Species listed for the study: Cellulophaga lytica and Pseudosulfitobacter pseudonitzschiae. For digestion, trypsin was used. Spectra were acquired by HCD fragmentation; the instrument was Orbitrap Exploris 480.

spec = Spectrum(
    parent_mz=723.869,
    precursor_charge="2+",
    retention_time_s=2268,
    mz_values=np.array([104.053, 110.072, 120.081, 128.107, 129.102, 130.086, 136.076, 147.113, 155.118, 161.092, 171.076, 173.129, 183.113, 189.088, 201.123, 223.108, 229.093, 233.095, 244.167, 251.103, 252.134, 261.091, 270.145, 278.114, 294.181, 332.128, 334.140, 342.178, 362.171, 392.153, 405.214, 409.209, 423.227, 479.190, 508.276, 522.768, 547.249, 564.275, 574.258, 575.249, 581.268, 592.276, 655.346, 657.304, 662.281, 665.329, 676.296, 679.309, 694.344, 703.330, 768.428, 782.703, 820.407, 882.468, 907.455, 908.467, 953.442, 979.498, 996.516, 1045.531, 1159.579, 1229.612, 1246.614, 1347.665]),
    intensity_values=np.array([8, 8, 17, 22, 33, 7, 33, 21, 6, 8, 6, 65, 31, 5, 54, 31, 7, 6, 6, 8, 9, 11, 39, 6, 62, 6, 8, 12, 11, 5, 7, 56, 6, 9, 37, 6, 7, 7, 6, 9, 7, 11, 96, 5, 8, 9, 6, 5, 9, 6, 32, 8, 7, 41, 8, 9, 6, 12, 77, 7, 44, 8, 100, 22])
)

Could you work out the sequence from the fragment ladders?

The precursor's neutral mass is 1445.723 Da, given m/z 723.869 and charge 2+.

y series, read from the C-terminus, beginning at water plus a proton (19.018):
y1 147.113: +128.095 = K
y2 294.181: +147.068 = F
y3 409.209: +115.028 = D
y4 508.276: +99.067 = V
y5 655.346: +147.070 = F
y6 768.428: +113.082 = L/I
y7 882.468: +114.040 = N
y8 996.516: +114.048 = N
y9 1159.579: +163.063 = Y
y10 1246.614: +87.035 = S
y11 1347.665: +101.051 = T
How far from the last y ion to MH+? 99.07 = V

Here is the b series, read from the N-terminus and starting from a proton (1.007):
b2 201.123: +200.116 = tentatively L/I + S, or T + V, order unknown
b? 679.309: +478.186 = an unread stretch

Answer: the peptide is VTSYNNIFVDFK, with calculated mass 1445.719 Da. Telling L from I takes more than these masses.

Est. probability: 0.99
Assigned peaks: F immonium = 120.081; y1-H2O = 129.102; y1-NH3 = 130.086; Y immonium = 136.076; y1 = 147.113; internal TS-CO = 161.092; internal TS-H2O = 171.076; a2 = 173.129; b2-H2O = 183.113; internal TS = 189.088; b2 = 201.123; internal SY-CO = 223.108; internal NN = 229.093; internal SY = 251.103; b3-H2O = 270.145; internal YN = 278.114; y2 = 294.181; internal NNI = 342.178; internal FVD = 362.171; y3 = 409.209; internal SYNN = 479.190; y4 = 508.276; b5-H2O = 547.249; y5 = 655.346; b6-NH3 = 662.281; y11-H2O++ = 665.329; b6 = 679.309; y6 = 768.428; y7 = 882.468; y8-NH3 = 979.498; y8 = 996.516; y9 = 1159.579; y10 = 1246.614; y11 = 1347.665